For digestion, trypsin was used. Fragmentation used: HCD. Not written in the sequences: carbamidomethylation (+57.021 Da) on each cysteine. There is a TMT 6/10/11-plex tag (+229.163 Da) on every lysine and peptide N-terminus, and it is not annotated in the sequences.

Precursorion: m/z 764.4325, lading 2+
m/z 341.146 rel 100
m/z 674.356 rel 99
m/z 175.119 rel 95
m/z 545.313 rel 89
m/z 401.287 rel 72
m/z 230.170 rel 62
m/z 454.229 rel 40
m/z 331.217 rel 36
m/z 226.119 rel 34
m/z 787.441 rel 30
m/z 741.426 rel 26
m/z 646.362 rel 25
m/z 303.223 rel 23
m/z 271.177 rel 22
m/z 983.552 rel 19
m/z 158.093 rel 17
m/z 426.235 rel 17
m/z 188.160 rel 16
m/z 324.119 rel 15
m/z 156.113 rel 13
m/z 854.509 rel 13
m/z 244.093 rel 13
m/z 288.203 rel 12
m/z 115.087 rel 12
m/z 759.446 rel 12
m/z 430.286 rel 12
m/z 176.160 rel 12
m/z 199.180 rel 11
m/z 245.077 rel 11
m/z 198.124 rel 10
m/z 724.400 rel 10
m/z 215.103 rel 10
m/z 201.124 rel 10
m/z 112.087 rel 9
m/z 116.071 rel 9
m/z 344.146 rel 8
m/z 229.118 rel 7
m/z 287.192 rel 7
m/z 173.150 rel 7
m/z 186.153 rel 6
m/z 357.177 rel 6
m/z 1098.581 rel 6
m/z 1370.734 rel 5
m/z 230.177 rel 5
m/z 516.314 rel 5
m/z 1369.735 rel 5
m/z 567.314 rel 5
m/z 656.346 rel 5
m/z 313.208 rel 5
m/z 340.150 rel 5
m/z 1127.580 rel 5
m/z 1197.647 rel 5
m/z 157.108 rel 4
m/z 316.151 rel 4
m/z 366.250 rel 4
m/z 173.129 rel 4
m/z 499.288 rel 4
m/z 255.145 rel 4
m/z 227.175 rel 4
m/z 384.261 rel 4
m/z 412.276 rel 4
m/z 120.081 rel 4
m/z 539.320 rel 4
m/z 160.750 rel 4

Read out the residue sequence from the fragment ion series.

Given a precursor m/z of 764.4325 and a charge of 2+, the neutral mass equals 1526.850 Da.

y fragments, read from the C-terminus, starting with one water and one proton (19.018):
y1 175.119: +156.101 = R
y2 288.203: +113.084 = L/I
y3 401.287: +113.084 = L/I
y4 516.314: +115.027 = D
y6 741.426: +225.112 = possibly P + Q (order not shown)
y7 854.509: +113.083 = L/I
y8 983.552: +129.043 = E
y9 1098.581: +115.029 = D
y10 1197.647: +99.066 = V
Remainder from the last y ion to MH+: 330.21 = T with the terminal +229.16

With a proton (1.007) as the starting point, the b ladder from the N-terminus reads:
b1 331.217: +330.210 = T with the terminal +229.16
b2 430.286: +99.069 = V
b3 545.313: +115.027 = D
b4 674.356: +129.043 = E
b5 787.441: +113.085 = L/I
b ion 1127.580: +340.139 = a gap of unknown composition
Gap between the last b ion and the whole peptide (MH+, less water): 382.27 = a gap of unknown composition

Result: TVDEL[225.112 Da]DLLR, incomplete where a mass is shown. L = Leu or Ile.

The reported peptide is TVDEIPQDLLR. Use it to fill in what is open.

225.112: PQ, 225.111 by calculation
Peptide mass: 1526.851 Da (calculated).

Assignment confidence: 99%
Annotated peaks:
ion	m/z
imm. R-NH3	112.087
y1-H2O	157.108
y1-NH3	158.093
y1	175.119
internal PQ-CO	198.124
internal LL-CO	199.180
internal DL-CO	201.124
internal VD	215.103
internal PQ	226.119
internal LL	227.175
internal DL	229.118
whole tag	230.170
internal QD	244.093
internal DE	245.077
y2-NH3	271.177
y2	288.203
a1	303.223
b1	331.217
internal PQD	341.146
internal VDE	344.146
internal QDL	357.177
y3-NH3	384.261
y3	401.287
b2-H2O	412.276
b2	430.286
internal IPQD	454.229
y4-NH3	499.288
y4	516.314
b3	545.313
internal PQDLL	567.314
a4	646.362
b4-H2O	656.346
b4	674.356
y6-NH3	724.400
y6	741.426
a5	759.446
b5	787.441
y7	854.509
y8	983.552
y9	1098.581
b8	1127.580
y10	1197.647